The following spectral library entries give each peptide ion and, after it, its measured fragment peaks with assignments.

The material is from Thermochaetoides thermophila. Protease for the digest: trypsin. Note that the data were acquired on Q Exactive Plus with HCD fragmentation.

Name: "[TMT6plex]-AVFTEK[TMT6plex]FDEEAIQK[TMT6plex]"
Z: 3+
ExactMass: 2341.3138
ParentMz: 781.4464
mzs: [110.0710, 173.1491, 173.4696, 175.1186, 213.0864, 230.1696, 246.1555, 248.1800, 273.2117, 301.2065, 322.1862, 367.2285, 376.2747, 400.2747, 504.3333, 547.3432, 556.7983, 567.8486, 576.3535, 617.4169, 641.3889, 650.3699, 688.4529, 698.8960, 705.3961, 763.4188, 775.4408, 776.4323, 783.4482, 784.3998, 813.9410, 817.4984, 827.9381, 848.4734, 862.4498, 863.4554, 889.5203, 898.4954, 912.4670, 919.9982, 946.5393, 960.5566, 961.0084, 972.0258, 975.5329, 984.0296, 989.5204, 1012.0447, 1021.5617, 1049.0481, 1057.0817, 1058.0652, 1061.5830, 1062.6052, 1084.5929, 1085.5955, 1092.5959, 1093.0991, 1094.6030, 1112.5919, 1208.6317, 1229.6929, 1242.6714, 1316.7041]
intensities: [220, 58, 85, 52, 45, 470, 66, 185, 50, 142, 59, 44, 232, 111, 166, 65, 54, 81, 89, 87, 45, 140, 153, 425, 86, 120, 138, 170, 116, 63, 50, 77, 192, 59, 314, 316, 64, 83, 77, 155, 214, 45, 44, 147, 181, 71, 137, 64, 121, 85, 130, 76, 86, 44, 63, 136, 79, 294, 1000, 56, 51, 144, 45, 44]
label: [null, null, null, null, null, "cleaved tag", null, null, "a1", "b1", null, null, "y1", "b2", "y2", "b3", null, "b6 2+", null, "y3", "b7 2+", null, "y4", "b8 2+", null, "b9 2+", "parent-H2O 3+", null, "y9 2+", null, null, "y5", "b10 2+", null, null, "b11 2+", null, "y11 2+", null, "b12 2+", "y6", null, null, "y12 2+", null, "b13 2+", null, null, "y13 2+", null, null, null, null, null, null, null, null, null, null, null, "y8", null, null, null]
Confidence: almost certain, 99%

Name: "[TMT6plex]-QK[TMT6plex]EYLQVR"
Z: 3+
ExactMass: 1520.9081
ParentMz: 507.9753
mzs: [110.0710, 112.0866, 116.0702, 136.0753, 158.0920, 173.4611, 173.4706, 175.1185, 176.1595, 230.1697, 248.1801, 257.1601, 274.1868, 330.2330, 344.2491, 358.2255, 358.2494, 376.2750, 402.2459, 408.7681, 422.7671, 486.6281, 487.3060, 490.3018, 493.9675, 501.9733, 502.3044, 502.9669, 504.2991, 515.3300, 522.8252, 546.8430, 547.7969, 560.8405, 569.3554, 576.2642, 582.8482, 600.8898, 601.3877, 610.8720, 615.8624, 624.3724, 624.8699, 638.3661, 646.8787, 648.8691, 651.8952, 673.8847, 674.3917, 678.3921, 682.3970, 682.8967, 687.3995, 696.3908, 697.3940, 807.4300, 1007.5720, 1135.6219, 1189.6390, 1190.6537, 1205.6659, 1207.6584, 1211.6812, 1213.6759]
intensities: [59, 18, 19, 67, 52, 17, 54, 231, 22, 158, 125, 34, 23, 18, 18, 27, 23, 55, 19, 34, 127, 25, 24, 34, 26, 31, 39, 18, 215, 31, 24, 38, 16, 215, 28, 22, 61, 22, 37, 68, 17, 29, 342, 24, 103, 33, 33, 54, 118, 70, 304, 1000, 19, 22, 32, 36, 16, 17, 16, 26, 41, 103, 29, 37]
label: [null, "immonium R-NH3", null, "immonium Y", "y1-NH3", null, null, "y1", null, "cleaved tag", null, "y2-NH3", "y2", "a1", null, "b1", "b2 2+", null, "y3", null, "b3 2+", null, null, null, null, "parent-H2O 3+", "parent-NH3 3+", null, "b4 2+", "y4", null, null, null, "b5 2+", null, null, "y7 2+", null, null, null, "b6-H2O 2+", null, "b6 2+", null, null, null, null, null, null, "y5", null, null, null, null, null, "y6", null, null, null, null, null, null, null, null]
Confidence: almost certain, 99%

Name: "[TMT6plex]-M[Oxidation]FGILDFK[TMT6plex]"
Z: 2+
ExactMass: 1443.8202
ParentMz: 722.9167
mzs: [110.0710, 120.0805, 136.0754, 159.0913, 173.4629, 173.4724, 176.1593, 230.1697, 248.1802, 285.2117, 313.2064, 365.2377, 376.2747, 377.2046, 406.2642, 460.2747, 473.3272, 489.3591, 517.2950, 523.3431, 560.3964, 576.3681, 602.3853, 628.3870, 630.3803, 638.3701, 690.4155, 690.9171, 692.3823, 694.3777, 715.4066, 743.4654, 751.4542, 758.4018, 779.3925, 807.4675, 858.4911, 864.5416, 921.5620, 922.4786, 923.4949, 1005.5595, 1068.6304, 1151.6642, 1205.6777, 1222.7015, 1223.7000, 1226.7119, 1286.6942, 1287.6974]
intensities: [19, 36, 18, 13, 25, 17, 14, 129, 53, 16, 30, 15, 75, 24, 82, 14, 27, 12, 20, 160, 10, 11, 21, 10, 37, 48, 89, 1000, 16, 16, 30, 27, 48, 11, 12, 15, 127, 12, 43, 24, 10, 12, 50, 36, 13, 63, 141, 47, 12, 30]
label: [null, "immonium F", null, null, null, null, null, "cleaved tag", null, null, null, null, "y1", "b1", null, "b2-CH4SO", null, null, "b3-CH4SO", "y2", null, null, null, null, "b4-CH4SO", "y3", null, "parent-CH4SO 2+", null, "b4", null, "b5-CH4SO", "y4", null, null, "b5", "b6-CH4SO", "y5", "y6", null, null, "b7-CH4SO", "y7", null, null, null, null, null, null, null]
Confidence: almost certain, 99%

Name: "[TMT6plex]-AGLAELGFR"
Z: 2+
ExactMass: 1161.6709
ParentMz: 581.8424
mzs: [110.0710, 120.0805, 158.0920, 159.1124, 173.4685, 175.1185, 199.1436, 226.1544, 227.1383, 230.1696, 239.1131, 248.1805, 254.1492, 273.2116, 301.2062, 305.1600, 339.2375, 362.1808, 367.2323, 376.2747, 384.7529, 390.2538, 418.2485, 436.2543, 454.2629, 463.3064, 471.3121, 481.7935, 492.2913, 503.3379, 531.3329, 539.3378, 542.3483, 548.3592, 568.8161, 572.8378, 610.3748, 618.3515, 643.3954, 659.3931, 671.3915, 675.3715, 692.3726, 709.4432, 728.4115, 732.3943, 732.8939, 746.4234, 784.4774, 788.9364, 796.4753, 805.4594, 841.4975, 862.4766, 909.5596, 933.5103, 960.5722, 962.5793, 988.5616, 990.5364, 1004.5505, 1005.5497, 1007.5581, 1008.5577]
intensities: [200, 186, 83, 69, 184, 207, 84, 868, 58, 437, 87, 61, 911, 60, 78, 65, 59, 102, 146, 363, 71, 57, 375, 190, 76, 126, 125, 202, 294, 94, 294, 485, 153, 58, 167, 82, 753, 101, 90, 129, 565, 64, 73, 318, 98, 176, 212, 110, 156, 168, 1000, 67, 305, 224, 425, 160, 76, 65, 64, 69, 112, 405, 581, 679]
label: [null, "immonium F", "y1-NH3", null, null, "y1", null, null, null, "cleaved tag", null, null, null, "a1", "b1", "y2-NH3", null, "y3-NH3", null, null, null, null, null, null, null, null, "b3", null, "y4", null, null, null, "b4", null, null, "parent-H2O 2+", null, null, "a5", null, "b5", null, "y6", null, null, null, null, null, "b6", null, null, "y7", "b7", "y8", null, null, "a8", null, "b8", null, null, null, null, null]
Confidence: almost certain, 99%

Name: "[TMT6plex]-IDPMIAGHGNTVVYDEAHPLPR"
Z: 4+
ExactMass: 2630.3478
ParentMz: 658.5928
mzs: [110.0710, 136.0754, 167.0925, 175.1185, 195.0871, 209.1029, 230.1695, 248.1800, 255.1446, 272.1711, 310.1866, 318.6986, 343.2525, 345.7063, 348.2043, 376.2747, 390.7488, 404.7466, 430.2851, 454.2804, 458.2803, 482.3074, 518.7927, 532.7909, 539.3378, 555.3325, 561.3000, 568.9524, 584.3599, 611.0194, 618.3230, 619.3675, 636.3905, 641.4016, 653.9002, 654.1522, 654.8432, 668.8463, 686.3734, 690.4042, 696.3682, 704.3818, 709.3753, 718.3819, 730.2702, 759.4057, 767.9149, 771.4658, 784.3961, 799.4565, 819.4456, 849.4474, 870.4954, 906.9603, 914.4814, 916.9573, 927.5164, 934.4739, 957.9950, 971.4800, 1007.0002, 1097.5361, 1159.5447, 1196.6045]
intensities: [594, 172, 36, 64, 49, 39, 105, 107, 86, 85, 85, 125, 38, 36, 131, 142, 41, 115, 202, 42, 343, 1000, 43, 63, 118, 90, 51, 48, 168, 52, 114, 166, 450, 210, 65, 36, 63, 204, 341, 107, 55, 65, 146, 138, 73, 53, 232, 42, 58, 197, 88, 47, 123, 159, 36, 40, 246, 118, 42, 105, 48, 197, 68, 127]
label: ["immonium H", "immonium Y", "internal GH-CO", "y1", "internal GH", "internal AH", "cleaved tag", null, "y2-NH3", "y2", "y5 2+", null, "b1", "y6 2+", "internal HPL", null, null, null, "a2", null, "b2", "y4", null, "b8 2+", null, "b3", "b9 2+", "y15 3+", null, null, "b10 2+", "y5", null, null, null, null, null, "b11 2+", "b4", "y6", null, null, "b12-H2O 2+", "b12 2+", null, "b13-NH3 2+", "b13 2+", "a5", "y14 2+", "b5", "y7", "b14 2+", "b6", "b15 2+", null, "y17 2+", "b7", "y8", null, "b16 2+", "b17 2+", "y9", null, "y10"]
Confidence: almost certain, 99%

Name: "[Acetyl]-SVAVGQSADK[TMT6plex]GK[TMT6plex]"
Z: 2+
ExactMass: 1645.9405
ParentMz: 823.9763
mzs: [138.7468, 173.1487, 173.4643, 173.4739, 175.1556, 211.1069, 229.1176, 230.1695, 248.1800, 272.1598, 300.1542, 330.2685, 376.2737, 395.2787, 395.7798, 399.2220, 433.2952, 453.2919, 456.2436, 488.8129, 532.3277, 596.3565, 624.8677, 633.4266, 635.4357, 674.4009, 701.4111, 709.9201, 742.8829, 759.4547, 762.4752, 762.9695, 770.9807, 771.4844, 790.5530, 805.9691, 814.9719, 815.4684, 905.5812, 976.6182, 1019.5654, 1020.5646, 1063.6495, 1091.6018, 1093.6062, 1174.6802, 1190.6689, 1191.6981, 1214.6541, 1231.7035, 1248.7273, 1261.7047, 1271.6753, 1289.6943, 1347.8024, 1385.8330, 1417.7832, 1418.8126, 1471.8018, 1472.8011, 1475.8035, 1488.8132, 1489.8223, 1490.8209]
intensities: [29, 30, 165, 46, 34, 364, 474, 326, 32, 74, 1000, 38, 64, 31, 801, 196, 185, 51, 57, 47, 204, 107, 445, 68, 63, 309, 31, 378, 155, 148, 41, 42, 104, 448, 271, 28, 203, 340, 173, 198, 28, 30, 403, 58, 43, 62, 46, 95, 71, 28, 859, 45, 48, 43, 179, 34, 104, 89, 48, 59, 53, 75, 406, 490]
label: [null, null, null, null, null, "b2-H2O", "b2", "cleaved tag", null, "a3", "b3", null, "y1", null, null, "b4", "y2", null, "b5", null, "y6 2+", "y7 2+", "y8 2+", null, null, "y9 2+", "y10-NH3 2+", "y10 2+", null, "y11 2+", null, null, null, null, "y3", null, "parent-H2O 2+", "parent-NH3 2+", "y4", "y5", null, null, "y6", null, null, "y7-NH3", null, "y7", "b10", "y8-NH3", "y8", null, "b11", null, "y9", null, null, null, null, null, null, null, null, null]
Confidence: almost certain, 99%